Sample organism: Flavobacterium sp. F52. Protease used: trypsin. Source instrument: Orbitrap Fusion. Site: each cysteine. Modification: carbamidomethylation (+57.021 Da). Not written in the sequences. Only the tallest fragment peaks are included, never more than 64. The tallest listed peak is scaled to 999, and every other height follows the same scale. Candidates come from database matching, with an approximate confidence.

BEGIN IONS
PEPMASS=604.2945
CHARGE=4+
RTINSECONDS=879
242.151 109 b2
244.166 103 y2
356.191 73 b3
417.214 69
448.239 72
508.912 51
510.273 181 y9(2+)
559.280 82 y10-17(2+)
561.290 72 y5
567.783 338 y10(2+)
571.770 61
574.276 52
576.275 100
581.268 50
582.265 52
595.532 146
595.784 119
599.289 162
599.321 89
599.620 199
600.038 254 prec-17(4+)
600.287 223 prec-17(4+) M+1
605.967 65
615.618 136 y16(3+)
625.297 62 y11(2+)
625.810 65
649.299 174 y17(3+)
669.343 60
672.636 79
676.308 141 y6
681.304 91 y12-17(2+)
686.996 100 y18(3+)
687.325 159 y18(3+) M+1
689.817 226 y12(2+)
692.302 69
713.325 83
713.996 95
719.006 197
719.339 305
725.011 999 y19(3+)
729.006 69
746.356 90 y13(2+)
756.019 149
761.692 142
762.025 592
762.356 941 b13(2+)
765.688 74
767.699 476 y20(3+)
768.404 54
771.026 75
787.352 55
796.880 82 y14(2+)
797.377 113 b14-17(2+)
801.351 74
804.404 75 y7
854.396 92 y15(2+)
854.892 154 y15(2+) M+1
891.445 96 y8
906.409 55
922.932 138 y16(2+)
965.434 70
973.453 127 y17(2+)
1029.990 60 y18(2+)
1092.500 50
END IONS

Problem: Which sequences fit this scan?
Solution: LQNLTHDTIEDDKSKDSETPK
Reliability: 99%